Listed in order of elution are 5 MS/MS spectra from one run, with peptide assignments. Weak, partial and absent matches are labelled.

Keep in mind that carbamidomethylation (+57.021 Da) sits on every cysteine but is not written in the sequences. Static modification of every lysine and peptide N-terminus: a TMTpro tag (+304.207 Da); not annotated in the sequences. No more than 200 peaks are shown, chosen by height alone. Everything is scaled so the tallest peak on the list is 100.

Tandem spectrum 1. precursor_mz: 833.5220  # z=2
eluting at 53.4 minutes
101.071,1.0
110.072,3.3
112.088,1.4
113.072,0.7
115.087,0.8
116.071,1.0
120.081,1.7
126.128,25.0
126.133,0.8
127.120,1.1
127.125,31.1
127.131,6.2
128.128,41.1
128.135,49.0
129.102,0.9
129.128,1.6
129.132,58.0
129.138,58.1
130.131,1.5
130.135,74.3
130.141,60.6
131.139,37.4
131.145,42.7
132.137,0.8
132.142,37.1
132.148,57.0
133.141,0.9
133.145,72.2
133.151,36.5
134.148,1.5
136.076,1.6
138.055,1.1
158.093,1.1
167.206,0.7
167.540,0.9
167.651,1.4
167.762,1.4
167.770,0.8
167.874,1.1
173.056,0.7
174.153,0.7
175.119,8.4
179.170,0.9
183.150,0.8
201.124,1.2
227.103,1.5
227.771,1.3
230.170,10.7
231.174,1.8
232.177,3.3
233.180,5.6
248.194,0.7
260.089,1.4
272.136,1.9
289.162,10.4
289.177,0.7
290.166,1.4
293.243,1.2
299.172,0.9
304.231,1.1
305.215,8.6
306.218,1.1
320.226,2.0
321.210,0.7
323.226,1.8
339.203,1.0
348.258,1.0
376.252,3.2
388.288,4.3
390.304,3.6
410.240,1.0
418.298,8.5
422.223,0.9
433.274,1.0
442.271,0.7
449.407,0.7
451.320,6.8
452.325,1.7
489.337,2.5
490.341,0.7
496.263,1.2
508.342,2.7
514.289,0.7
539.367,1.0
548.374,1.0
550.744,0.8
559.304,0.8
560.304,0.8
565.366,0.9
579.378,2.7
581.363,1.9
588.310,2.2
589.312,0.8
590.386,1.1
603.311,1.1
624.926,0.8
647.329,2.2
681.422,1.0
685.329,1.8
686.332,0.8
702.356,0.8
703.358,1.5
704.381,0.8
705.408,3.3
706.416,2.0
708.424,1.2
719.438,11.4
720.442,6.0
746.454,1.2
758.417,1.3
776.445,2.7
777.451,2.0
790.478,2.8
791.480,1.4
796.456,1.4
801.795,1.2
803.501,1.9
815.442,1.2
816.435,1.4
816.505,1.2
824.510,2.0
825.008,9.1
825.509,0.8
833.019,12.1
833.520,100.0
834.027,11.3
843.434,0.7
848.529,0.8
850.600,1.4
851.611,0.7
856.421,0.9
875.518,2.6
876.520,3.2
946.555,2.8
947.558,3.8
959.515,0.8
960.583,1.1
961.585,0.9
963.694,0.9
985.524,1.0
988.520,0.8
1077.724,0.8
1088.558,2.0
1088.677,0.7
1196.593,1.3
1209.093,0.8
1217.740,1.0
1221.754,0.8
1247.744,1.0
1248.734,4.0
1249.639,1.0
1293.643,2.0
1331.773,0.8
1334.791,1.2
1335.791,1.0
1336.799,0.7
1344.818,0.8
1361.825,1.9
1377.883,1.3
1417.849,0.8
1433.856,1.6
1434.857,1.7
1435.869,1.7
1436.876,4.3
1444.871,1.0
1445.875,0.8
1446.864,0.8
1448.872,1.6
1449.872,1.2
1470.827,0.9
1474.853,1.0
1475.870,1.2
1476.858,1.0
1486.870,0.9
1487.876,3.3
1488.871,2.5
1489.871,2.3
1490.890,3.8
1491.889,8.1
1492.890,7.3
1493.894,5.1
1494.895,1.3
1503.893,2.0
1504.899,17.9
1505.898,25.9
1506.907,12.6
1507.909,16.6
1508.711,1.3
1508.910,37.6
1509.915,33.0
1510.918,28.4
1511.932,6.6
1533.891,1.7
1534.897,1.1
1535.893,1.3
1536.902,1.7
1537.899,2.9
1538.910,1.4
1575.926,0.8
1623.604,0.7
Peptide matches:
#1 IKLNGLENR picked at isotope +1 | 55%
#2 something else | 45%
Peaks accounted for:
precursor^2+ 13C 833.520
reporter ion 130.135
reporter ion 133.145
reporter ion 130.141
reporter ion 129.138
reporter ion 129.132
reporter ion 132.148
reporter ion 128.135
reporter ion 131.145
reporter ion 128.128
reporter ion 131.139
reporter ion 132.142
reporter ion 133.151
reporter ion 127.125
reporter ion 126.128
precursor^2+ 833.019
precursor^2+ 13C2 834.027
y2 289.162
precursor-17^2+ 13C 825.008
whole tag 305.215
b1 418.298
y1 175.119
reporter ion 127.131
a1 390.304
y5 588.310
precursor-17^2+ 824.510
y2-17 272.136
y6-17 685.329
reporter ion 129.128
reporter ion 134.148
y6 13C 703.358
reporter ion 130.131
R-17 immonium 112.088
y2 13C 290.166
b2 850.600
y7 815.442
whole tag 13C 306.218
reporter ion 127.120
y1-17 158.093
b4^2+ 539.367
y8 1247.744
b3 963.694
reporter ion 133.141
reporter ion 126.133
precursor-17^2+ 13C2 825.509
y6 702.356
b4 1077.724
y6-17 13C 686.332
reporter ion 132.137
y5 13C 589.312
b2 13C 851.611

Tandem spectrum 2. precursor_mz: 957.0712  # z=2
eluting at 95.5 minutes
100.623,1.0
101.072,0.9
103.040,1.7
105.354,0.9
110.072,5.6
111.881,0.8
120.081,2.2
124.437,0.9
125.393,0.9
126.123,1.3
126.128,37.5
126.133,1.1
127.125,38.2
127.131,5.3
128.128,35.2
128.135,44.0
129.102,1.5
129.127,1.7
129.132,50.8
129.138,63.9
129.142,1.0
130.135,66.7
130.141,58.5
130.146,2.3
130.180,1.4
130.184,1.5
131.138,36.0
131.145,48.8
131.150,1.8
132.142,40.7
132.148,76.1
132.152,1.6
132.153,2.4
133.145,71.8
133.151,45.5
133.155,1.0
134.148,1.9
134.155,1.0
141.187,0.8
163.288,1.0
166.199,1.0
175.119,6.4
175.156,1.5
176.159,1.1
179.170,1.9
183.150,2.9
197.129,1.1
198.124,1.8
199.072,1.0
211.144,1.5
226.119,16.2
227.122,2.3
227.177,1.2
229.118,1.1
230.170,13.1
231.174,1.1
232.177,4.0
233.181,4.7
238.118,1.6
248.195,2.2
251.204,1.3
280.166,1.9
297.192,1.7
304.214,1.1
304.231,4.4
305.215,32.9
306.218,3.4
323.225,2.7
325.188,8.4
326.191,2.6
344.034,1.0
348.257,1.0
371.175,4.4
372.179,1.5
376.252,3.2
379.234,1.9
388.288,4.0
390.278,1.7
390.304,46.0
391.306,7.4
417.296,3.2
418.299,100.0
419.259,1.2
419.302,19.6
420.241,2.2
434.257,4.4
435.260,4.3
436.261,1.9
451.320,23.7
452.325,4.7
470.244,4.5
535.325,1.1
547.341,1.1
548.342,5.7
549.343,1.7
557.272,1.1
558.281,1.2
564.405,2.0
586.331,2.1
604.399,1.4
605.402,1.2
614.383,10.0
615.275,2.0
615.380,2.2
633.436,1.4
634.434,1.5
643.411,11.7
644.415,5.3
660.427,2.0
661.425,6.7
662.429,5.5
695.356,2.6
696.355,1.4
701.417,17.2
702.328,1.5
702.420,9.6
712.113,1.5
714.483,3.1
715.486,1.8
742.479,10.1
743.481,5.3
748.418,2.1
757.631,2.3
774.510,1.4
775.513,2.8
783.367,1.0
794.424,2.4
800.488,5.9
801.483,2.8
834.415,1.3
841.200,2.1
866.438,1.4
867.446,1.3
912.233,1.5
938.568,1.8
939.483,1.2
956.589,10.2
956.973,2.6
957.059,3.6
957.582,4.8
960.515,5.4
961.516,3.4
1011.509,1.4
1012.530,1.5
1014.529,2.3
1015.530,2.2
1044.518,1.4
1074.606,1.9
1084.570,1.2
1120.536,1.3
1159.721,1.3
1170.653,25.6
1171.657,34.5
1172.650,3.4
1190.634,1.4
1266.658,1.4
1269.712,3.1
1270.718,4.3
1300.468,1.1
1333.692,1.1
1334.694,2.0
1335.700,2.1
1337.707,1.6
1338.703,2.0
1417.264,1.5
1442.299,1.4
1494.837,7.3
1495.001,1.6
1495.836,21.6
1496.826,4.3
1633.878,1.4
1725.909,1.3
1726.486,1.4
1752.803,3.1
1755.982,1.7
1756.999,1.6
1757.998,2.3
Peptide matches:
#1 IPQVPLCVSYK picked at isotope +1 | 99%
Modified residues: only the fixed ones
Taxon: Homo sapiens
Peaks accounted for:
b1 418.299
reporter ion 132.148
reporter ion 133.145
reporter ion 130.135
reporter ion 129.138
reporter ion 130.141
reporter ion 129.132
reporter ion 131.145
a1 390.304
reporter ion 133.151
reporter ion 128.135
reporter ion 132.142
reporter ion 127.125
reporter ion 126.128
reporter ion 131.138
reporter ion 128.128
y7 13C 1171.657
whole tag 305.215
y7 1170.653
y1 451.320
y10 13C 1495.836
b1 13C 419.302
y3 701.417
internal PQ 226.119
b3 643.411
b4 742.479
y2 614.383
y3 13C 702.420
internal PQV 325.188
a1 13C 391.306
y10 1494.837
y4 800.488
y5 960.515
b3 13C 644.415
reporter ion 127.131
b4 13C 743.481
y1 13C 452.325
internal VPLC 470.244
internal PLC 371.175
y10 13C2 1496.826
y8 13C 1270.718
y5 13C 961.516
whole tag 13C 306.218
a4 714.483
y8 1269.712
internal PL-28 183.150
internal PQVPLC 695.356
internal PQV 13C 326.191
reporter ion 132.153
internal PQ 13C 227.122
reporter ion 130.146
reporter ion 134.148
internal PQ-28 198.124
reporter ion 131.150
a4 13C 715.486
reporter ion 129.127
reporter ion 132.152
internal PLC 13C 372.179
internal PL 211.144
internal PQVPLC 13C 696.355
reporter ion 126.123
internal PLCVS 13C 558.281
internal PQVPL 535.325
internal VP 197.129
internal PLCVS 557.272
reporter ion 126.133
reporter ion 129.142
reporter ion 133.155
reporter ion 134.155
Q immonium 101.072

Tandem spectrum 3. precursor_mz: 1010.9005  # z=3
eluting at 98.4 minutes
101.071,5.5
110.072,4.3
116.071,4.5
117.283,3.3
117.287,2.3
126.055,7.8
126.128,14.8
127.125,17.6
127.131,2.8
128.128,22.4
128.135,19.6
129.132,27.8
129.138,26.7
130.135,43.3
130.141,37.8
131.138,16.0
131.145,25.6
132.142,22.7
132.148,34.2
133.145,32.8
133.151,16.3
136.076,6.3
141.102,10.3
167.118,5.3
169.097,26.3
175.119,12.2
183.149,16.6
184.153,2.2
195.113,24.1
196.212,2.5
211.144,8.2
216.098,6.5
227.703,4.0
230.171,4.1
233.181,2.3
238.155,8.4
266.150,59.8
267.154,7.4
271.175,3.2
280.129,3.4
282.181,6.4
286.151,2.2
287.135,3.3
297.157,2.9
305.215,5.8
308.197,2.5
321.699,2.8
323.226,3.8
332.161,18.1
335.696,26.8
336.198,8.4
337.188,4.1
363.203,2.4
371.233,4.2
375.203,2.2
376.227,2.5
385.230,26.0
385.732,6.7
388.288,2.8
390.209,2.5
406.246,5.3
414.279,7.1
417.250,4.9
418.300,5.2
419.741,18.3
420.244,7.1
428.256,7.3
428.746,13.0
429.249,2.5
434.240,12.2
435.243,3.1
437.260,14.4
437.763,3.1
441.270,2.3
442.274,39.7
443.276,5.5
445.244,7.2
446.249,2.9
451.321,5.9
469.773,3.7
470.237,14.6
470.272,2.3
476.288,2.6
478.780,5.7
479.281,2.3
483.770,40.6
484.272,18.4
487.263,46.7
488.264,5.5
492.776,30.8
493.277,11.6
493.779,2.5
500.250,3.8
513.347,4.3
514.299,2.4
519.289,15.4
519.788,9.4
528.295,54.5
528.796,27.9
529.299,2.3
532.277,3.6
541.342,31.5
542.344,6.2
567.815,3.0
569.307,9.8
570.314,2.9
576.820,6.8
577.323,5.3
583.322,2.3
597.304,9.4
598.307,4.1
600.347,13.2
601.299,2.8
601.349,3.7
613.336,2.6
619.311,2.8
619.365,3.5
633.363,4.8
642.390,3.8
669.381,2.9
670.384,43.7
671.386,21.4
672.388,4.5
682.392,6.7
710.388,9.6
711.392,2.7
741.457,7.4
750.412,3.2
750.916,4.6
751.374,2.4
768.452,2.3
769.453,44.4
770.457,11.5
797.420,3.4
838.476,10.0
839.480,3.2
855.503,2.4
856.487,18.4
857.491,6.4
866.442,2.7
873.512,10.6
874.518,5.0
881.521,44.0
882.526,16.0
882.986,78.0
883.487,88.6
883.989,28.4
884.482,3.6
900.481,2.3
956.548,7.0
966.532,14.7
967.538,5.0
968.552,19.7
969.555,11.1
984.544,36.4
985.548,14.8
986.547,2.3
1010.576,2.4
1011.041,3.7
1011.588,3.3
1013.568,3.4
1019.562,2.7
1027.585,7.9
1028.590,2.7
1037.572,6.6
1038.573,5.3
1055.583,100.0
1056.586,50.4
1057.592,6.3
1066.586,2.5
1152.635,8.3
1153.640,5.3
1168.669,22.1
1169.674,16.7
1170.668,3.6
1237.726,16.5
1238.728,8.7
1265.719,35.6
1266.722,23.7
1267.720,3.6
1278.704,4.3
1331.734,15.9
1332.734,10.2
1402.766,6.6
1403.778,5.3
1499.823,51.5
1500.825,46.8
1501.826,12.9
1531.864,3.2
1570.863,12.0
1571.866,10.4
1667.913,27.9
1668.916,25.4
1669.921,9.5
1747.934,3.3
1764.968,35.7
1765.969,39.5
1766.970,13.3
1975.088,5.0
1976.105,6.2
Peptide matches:
#1 HVEVSQAPLPPAPAYLSSPLALPSQR picked at isotope +1 | 99%
Modified residues: only the fixed ones
Taxon: Homo sapiens
Peaks accounted for:
b7 1055.583
y17^2+ 13C 883.487
y17^2+ 882.986
internal PPA 266.150
b7^2+ 528.295
y14 1499.823
b7 13C 1056.586
y14 13C 1500.825
y4 487.263
b4 769.453
y8 881.521
b3 670.384
reporter ion 130.135
b6-18^2+ 483.770
b1 442.274
y17 13C 1765.969
reporter ion 130.141
b6 984.544
y17 1764.968
b9 1265.719
reporter ion 132.148
reporter ion 133.145
b2 541.342
b6^2+ 492.776
y17^2+ 13C2 883.989
b7^2+ 13C 528.796
y16 1667.913
reporter ion 129.132
b3^2+ 335.696
reporter ion 129.138
internal AP 169.097
b4^2+ 385.230
reporter ion 131.145
y16 13C 1668.916
internal PP 195.113
b9 13C 1266.722
reporter ion 132.142
reporter ion 128.128
y11 1168.669
b3 13C 671.386
y9 968.552
reporter ion 128.135
b6-18^2+ 13C 484.272
b5 856.487
b5-18^2+ 419.741
internal PAY 332.161
reporter ion 127.125
y11 13C 1169.674
internal PL-28 183.149
a9 1237.726
reporter ion 133.151
y8 13C 882.526
reporter ion 131.138
y12 1331.734
b7-18^2+ 519.289
b6 13C 985.548
reporter ion 126.128
b6-18 966.532
y4-17 470.237
y17 13C2 1766.970
y5 600.347
b5^2+ 428.746
y14 13C2 1501.826
y1 175.119
internal PPAPA 434.240
y15 1570.863
b6^2+ 13C 493.277
b4 13C 770.457
y9 13C 969.555
y15 13C 1571.866
internal AP-28 141.102
y12 13C 1332.734
b5-18 838.476
y16 13C2 1669.921
b7-18^2+ 13C 519.788
internal PPAPAY 597.304
a9 13C 1238.728
b3^2+ 13C 336.198
b8 1152.635
internal PL 211.144
a7 1027.585
internal PPA 13C 267.154
a4 741.457
internal PAYL 445.244
b5-18^2+ 13C 420.244
a1 414.279
a6 956.548
b8^2+ 576.820
b4^2+ 13C 385.732
y13 1402.766
b7-18 1037.572
internal SQ 216.098
internal APL 282.181
b5 13C 857.491
b7 13C2 1057.592
Y immonium 136.076
b2 13C 542.344
b16 13C 1976.105
whole tag 305.215
y4 13C 488.264
Q immonium 101.071
b1 13C 443.276
b8 13C 1153.640
internal PP-28 167.118
y13 13C 1403.778
b7-18 13C 1038.573
b8^2+ 13C 577.323
b16 1975.088
b6-18 13C 967.538
b9^2+ 633.363
y14^2+ 13C 750.916
b3 13C2 672.388
H immonium 110.072
a2 513.347
internal PAPA 337.188
internal PPAPAY 13C 598.307
a3 642.390
internal PAPAY 500.250
y5 13C 601.349
y11 13C2 1170.668
internal PAYLS 532.277
b9 13C2 1267.720
y17-17 1747.934
internal SQA 287.135
b5-18 13C 839.480
y14^2+ 750.412
b2^2+ 271.175
internal PPAPA 13C 435.243
b8-18^2+ 567.815
internal PAYL 13C 446.249
internal QAP 297.157
internal PAYLSS 619.311
reporter ion 127.131
a7 13C 1028.590
internal PAPAYL 613.336
internal PLPPA 476.288
b5^2+ 13C 429.249
b4-18^2+ 376.227
b6^2+ 13C2 493.779
y3 390.209
internal PLP 308.197
internal PPAP 363.203
b6 13C2 986.547
b7^2+ 13C2 529.299
y5-17 583.322
y2-17 286.151
internal PL-28 13C 184.153

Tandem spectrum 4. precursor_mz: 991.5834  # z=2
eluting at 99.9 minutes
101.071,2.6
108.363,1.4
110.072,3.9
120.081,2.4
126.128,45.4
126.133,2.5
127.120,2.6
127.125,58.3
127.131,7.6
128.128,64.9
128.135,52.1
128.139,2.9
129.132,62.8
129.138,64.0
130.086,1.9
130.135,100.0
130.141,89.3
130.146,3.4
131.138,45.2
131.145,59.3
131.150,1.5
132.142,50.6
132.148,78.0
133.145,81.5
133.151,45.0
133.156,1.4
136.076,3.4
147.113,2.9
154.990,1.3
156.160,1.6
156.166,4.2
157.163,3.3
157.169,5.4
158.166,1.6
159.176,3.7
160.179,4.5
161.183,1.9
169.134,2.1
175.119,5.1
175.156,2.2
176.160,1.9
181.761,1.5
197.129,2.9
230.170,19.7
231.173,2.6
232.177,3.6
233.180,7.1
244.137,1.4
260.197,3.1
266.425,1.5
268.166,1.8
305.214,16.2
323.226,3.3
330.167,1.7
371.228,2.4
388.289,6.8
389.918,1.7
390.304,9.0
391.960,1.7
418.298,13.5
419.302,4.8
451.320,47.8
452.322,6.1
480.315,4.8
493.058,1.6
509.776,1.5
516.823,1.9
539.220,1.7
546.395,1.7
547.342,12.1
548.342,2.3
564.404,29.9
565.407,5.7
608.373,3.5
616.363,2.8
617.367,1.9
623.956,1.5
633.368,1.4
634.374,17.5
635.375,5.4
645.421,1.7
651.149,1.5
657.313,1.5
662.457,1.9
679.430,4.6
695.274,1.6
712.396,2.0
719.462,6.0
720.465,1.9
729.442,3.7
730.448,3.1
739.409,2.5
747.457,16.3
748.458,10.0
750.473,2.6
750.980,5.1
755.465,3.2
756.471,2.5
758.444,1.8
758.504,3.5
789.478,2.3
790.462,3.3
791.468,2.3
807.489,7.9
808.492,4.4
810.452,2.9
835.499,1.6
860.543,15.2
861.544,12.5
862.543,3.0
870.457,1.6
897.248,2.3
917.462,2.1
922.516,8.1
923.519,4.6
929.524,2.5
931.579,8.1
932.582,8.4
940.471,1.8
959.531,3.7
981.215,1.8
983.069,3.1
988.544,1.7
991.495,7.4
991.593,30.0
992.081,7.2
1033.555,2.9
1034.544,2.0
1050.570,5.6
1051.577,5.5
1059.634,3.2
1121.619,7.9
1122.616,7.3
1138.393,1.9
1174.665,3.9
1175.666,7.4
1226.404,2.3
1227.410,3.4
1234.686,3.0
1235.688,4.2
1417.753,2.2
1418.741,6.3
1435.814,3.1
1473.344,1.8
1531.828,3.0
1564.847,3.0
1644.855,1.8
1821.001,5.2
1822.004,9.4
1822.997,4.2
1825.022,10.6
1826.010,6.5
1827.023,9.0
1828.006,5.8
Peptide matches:
#1 LESILAQDQDLK picked at isotope +1 | 99%
Modified residues: only the fixed ones
Taxon: Homo sapiens
Peaks accounted for:
reporter ion 130.135
reporter ion 130.141
reporter ion 133.145
reporter ion 132.148
reporter ion 128.128
reporter ion 129.138
reporter ion 129.132
reporter ion 131.145
reporter ion 127.125
reporter ion 128.135
reporter ion 132.142
y1 451.320
reporter ion 126.128
reporter ion 131.138
reporter ion 133.151
y2 564.404
b3 634.374
b4 747.457
whole tag 305.214
b5 860.543
b1 418.298
b5 13C 861.544
b2 547.342
b4 13C 748.458
a1 390.304
b6 13C 932.582
b6 931.579
y5 922.516
y4 807.489
y7 1121.619
reporter ion 127.131
b8 13C 1175.666
y7 13C 1122.616
y1 13C 452.322
a4 719.462
y2 13C 565.407
y6 1050.570
y6 13C 1051.577
b3 13C 635.375
b1 13C 419.302
y3 679.430
y5 13C 923.519
y4 13C 808.492
y8 13C 1235.688
b8 1174.665
b4-18 729.442
reporter ion 130.146
y4-17 790.462
b7 1059.634
b4-18 13C 730.448
y8 1234.686
b5 13C2 862.543
y6-17 1033.555
reporter ion 128.139
b3-18 616.363
Q immonium 101.071
reporter ion 127.120
reporter ion 126.133
y4-17 13C 791.468
b2 13C 548.342
y4-18 789.478
b10 1417.753
b3-18 13C 617.367
a4 13C 720.465
y2-18 546.395
internal ESI 330.167
reporter ion 131.150
reporter ion 133.156

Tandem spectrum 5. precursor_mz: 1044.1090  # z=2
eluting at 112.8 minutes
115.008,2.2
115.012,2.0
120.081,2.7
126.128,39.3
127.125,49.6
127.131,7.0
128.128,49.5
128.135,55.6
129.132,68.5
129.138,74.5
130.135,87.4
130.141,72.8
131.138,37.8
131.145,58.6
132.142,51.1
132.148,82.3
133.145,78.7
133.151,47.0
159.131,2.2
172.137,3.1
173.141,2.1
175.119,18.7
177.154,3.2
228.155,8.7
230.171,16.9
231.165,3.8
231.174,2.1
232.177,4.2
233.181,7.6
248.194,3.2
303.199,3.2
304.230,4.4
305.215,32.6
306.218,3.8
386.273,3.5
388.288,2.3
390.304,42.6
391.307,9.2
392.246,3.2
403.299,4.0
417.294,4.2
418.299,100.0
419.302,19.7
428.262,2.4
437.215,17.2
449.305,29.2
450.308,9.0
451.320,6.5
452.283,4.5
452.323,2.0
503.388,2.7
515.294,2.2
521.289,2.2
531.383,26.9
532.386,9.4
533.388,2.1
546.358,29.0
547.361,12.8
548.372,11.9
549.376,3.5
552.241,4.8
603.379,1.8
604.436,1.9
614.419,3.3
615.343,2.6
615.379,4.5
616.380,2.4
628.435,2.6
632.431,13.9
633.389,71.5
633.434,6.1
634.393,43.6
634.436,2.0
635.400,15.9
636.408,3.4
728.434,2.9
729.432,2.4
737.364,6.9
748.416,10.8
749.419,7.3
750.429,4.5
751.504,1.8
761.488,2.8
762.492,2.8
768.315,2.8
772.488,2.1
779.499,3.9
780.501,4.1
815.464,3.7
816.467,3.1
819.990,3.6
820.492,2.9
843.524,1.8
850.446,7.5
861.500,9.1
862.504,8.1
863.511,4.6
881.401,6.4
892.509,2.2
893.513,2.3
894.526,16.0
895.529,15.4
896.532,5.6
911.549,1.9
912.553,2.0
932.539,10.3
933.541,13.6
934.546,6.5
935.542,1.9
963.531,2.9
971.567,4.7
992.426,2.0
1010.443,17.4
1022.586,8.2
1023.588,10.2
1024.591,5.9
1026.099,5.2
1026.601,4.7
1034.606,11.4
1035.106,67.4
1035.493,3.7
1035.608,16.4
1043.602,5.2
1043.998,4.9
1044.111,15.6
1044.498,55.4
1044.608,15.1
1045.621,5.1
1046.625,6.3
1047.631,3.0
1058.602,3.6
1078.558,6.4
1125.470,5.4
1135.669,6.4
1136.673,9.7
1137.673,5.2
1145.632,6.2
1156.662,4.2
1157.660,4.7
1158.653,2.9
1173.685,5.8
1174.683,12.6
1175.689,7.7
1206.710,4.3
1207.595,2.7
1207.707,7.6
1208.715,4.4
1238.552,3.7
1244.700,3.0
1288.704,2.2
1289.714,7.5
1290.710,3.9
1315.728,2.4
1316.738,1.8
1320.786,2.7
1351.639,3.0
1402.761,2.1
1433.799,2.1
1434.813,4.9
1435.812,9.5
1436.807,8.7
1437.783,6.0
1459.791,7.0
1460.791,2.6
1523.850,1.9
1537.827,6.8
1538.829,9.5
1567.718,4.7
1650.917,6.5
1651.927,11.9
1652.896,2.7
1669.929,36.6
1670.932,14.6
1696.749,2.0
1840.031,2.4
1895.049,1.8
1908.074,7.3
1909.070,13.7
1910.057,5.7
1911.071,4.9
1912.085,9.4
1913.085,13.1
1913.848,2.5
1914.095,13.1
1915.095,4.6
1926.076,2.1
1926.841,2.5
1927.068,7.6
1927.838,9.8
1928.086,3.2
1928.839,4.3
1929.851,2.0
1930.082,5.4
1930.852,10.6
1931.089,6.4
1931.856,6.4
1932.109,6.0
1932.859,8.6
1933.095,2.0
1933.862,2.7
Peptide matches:
#1 LPLGSAVSSPVLFSPVGR | 75%
#2 something else | 25%
Peaks accounted for:
b1 418.299
reporter ion 130.135
reporter ion 132.148
reporter ion 133.145
reporter ion 129.138
reporter ion 130.141
reporter ion 129.132
precursor-18^2+ 1035.106
reporter ion 131.145
reporter ion 128.135
reporter ion 132.142
reporter ion 127.125
reporter ion 128.128
reporter ion 133.151
a1 390.304
reporter ion 126.128
reporter ion 131.138
y17 1669.929
whole tag 305.215
b1 13C 419.302
y1 175.119
precursor-18^2+ 13C 1035.608
precursor^2+ 1044.111
precursor^2+ 13C 1044.608
y17 13C 1670.932
y17-18 1651.927
a1 13C 391.307
y15 1459.791
reporter ion 127.131
y11 1145.632
y9 971.567
whole tag 13C 306.218
y10 1058.602
y12 1244.700
y17-17 1652.896
F immonium 120.081
b3 628.435
y15 13C 1460.791
y13 1315.728
y4 428.262
y5 515.294
y10-17^2+ 521.289
b5 772.488
y14 1402.761
y13 13C 1316.738
b6 843.524

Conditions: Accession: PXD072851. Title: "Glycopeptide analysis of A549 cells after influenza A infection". Experimental condition: organism: Homo sapiens; influenza A virus; strain: A549; material: cells; fraction: F14. The peptides come from proteins digested with trypsin. Acquired with HCD fragmentation.